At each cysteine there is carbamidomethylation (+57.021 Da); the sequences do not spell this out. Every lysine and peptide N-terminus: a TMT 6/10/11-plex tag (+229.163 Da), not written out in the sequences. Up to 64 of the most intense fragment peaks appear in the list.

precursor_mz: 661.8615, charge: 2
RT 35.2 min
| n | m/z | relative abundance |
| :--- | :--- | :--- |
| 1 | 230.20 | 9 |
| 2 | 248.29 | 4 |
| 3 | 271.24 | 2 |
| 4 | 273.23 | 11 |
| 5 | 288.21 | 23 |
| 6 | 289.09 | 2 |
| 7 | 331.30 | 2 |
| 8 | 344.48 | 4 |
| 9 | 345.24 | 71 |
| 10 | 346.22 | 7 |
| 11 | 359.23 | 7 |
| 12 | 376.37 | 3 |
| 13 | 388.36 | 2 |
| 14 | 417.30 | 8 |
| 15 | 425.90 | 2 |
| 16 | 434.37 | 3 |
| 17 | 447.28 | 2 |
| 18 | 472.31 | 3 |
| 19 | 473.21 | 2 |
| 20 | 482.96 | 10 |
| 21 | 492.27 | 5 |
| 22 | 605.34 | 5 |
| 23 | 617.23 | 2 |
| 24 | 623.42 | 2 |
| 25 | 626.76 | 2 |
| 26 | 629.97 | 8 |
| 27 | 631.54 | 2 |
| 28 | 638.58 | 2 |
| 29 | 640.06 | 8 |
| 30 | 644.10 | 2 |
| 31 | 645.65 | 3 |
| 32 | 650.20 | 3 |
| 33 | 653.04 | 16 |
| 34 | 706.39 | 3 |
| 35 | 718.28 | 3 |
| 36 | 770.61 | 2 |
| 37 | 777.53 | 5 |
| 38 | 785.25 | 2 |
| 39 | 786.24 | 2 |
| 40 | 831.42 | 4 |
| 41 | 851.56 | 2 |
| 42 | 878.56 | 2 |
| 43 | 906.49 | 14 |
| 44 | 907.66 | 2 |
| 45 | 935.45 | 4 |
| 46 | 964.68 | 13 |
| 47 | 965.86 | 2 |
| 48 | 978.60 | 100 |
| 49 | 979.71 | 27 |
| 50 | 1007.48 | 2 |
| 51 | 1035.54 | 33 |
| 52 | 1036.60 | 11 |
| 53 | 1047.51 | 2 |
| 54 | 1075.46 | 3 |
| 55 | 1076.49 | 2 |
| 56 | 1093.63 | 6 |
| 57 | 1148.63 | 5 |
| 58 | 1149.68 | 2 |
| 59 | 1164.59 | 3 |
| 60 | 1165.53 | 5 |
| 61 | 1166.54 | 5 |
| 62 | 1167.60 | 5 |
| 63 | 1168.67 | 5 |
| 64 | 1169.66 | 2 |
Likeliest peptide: ELSM(ox)VTELR, 90%
Modifications: oxidation on M4 | Formula: C53[13C]4H100N13[15N]O19S | Explained intensity: 31% | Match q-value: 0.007 | Protein match: Golgin subfamily B member 1 (GOLGB1, Q14789) | Organism: Homo sapiens | Precursor neutral mass: 1321.708 Da | Residues whose order the peaks leave open: S3-M4, V5-T6
Fragment assignments: 1035.54 b7 | 288.21 y2 | 653.04 parent-H2O²⁺ | 906.49 b6 | 964.68 y8 | 1036.60 b7 M+1 | 482.96 y8²⁺ | 417.30 y3 | 359.23 b1 | 1148.63 b8 | 777.53 a5 | 706.39 b4 | 472.31 b2 | 331.30 a1 | 907.66 b6 M+1 | 965.86 y8 M+1 | 1149.68 b8 M+1

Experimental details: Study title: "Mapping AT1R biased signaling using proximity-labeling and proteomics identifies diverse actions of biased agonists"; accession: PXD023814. This one is from Homo sapiens. Sample conditions: material: cells (streptavidin-enriched proximity-labeled proteins); genotype: doxycycline-inducible AT1R-APEX overexpression; extract: biotin-streptavidin enrichment; method: TMT multiplexed labeling, Orbitrap. Proteolysis was carried out with trypsin. Precursors were fragmented using CID. Fragment tolerance: 0.5 m/z.